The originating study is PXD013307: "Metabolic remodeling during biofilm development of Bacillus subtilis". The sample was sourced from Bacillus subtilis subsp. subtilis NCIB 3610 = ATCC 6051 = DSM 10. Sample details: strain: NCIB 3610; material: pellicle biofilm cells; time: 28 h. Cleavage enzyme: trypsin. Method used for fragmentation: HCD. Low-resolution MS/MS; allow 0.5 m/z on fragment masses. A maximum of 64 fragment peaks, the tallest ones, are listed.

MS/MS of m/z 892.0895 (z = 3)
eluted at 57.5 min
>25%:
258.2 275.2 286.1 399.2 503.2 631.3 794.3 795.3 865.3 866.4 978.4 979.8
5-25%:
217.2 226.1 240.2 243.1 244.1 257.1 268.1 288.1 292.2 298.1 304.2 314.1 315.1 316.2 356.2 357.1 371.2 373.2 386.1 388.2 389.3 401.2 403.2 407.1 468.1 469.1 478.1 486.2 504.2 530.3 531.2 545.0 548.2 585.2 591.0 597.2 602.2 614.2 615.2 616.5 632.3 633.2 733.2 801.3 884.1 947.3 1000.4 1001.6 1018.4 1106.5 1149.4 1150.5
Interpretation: ESSLSEWQAMFSANQLAYQDIQK
Certainty: very strong
PTMs: none | Molecular formula: C117H176N30O40S | Explained intensity: 52% | Cleavages seen: 13 of 22 | Source protein: Uncharacterized methyltransferase YcgJ (ycgJ, O31474) | Position in protein: 167-189 | Taxon: Bacillus subtilis | Order taken from the database: E1-S2, L4-Q8, F11-N14, Q22-K23
Matched peaks:
m/z 275.2: y2 +QK
m/z 388.2: y3 +I
m/z 503.2: y4 +D
m/z 631.3: y5 +Q
m/z 794.3: y6 +Y
m/z 865.3: y7 +A
m/z 978.4: y8 +L
m/z 1106.5: y9 +Q
m/z 217.2: b2 +ES
m/z 304.2: b3 +S
m/z 947.3: b8
m/z 1018.4: b9 +A
m/z 1149.4: b10 +M
m/z 257.1: y2-H2O
m/z 371.2: y3-NH3
m/z 399.2: b4-H2O
m/z 615.2: b6-H2O
m/z 801.3: b7-H2O
m/z 1000.4: b9-H2O
m/z 486.2: b5-H2O or y4-NH3
m/z 632.3: y5 isotope
m/z 795.3: y6 isotope
m/z 866.4: y7 isotope